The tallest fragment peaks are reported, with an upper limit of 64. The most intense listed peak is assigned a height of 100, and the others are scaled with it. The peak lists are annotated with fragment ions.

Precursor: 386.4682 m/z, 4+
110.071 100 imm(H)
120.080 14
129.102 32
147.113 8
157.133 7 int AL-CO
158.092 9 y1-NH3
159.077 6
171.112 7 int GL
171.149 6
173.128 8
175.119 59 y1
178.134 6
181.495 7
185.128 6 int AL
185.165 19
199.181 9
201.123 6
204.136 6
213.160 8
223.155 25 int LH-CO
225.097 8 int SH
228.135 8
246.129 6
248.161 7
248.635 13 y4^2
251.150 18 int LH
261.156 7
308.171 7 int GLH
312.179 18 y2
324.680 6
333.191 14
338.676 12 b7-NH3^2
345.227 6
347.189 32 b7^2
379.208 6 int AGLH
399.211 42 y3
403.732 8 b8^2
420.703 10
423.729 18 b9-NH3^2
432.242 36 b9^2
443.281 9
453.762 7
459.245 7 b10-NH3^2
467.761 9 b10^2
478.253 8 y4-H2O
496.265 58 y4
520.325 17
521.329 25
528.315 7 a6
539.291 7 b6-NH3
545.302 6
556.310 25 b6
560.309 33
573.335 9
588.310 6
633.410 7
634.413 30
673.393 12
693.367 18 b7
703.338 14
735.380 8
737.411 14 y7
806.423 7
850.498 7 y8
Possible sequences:
1. KGEAGLHLGALPSHR	99%
Elemental formula: C67H111N23O19
Share of listed intensity explained: 60%
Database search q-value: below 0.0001
Protein's organism: Toxoplasma gondii
Precursor neutral mass: 1541.844 Da
Order not shown by the fragments: K1-L6

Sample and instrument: Biological source: Toxoplasma gondii ME49. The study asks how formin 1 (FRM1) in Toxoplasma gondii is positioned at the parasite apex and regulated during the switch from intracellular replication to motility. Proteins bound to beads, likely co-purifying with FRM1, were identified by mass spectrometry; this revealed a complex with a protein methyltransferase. Experimental condition: strain: ME49; extract: in-gel tryptic digest. The protein sample was treated with trypsin for digestion. Instrument of acquisition: Orbitrap Eclipse.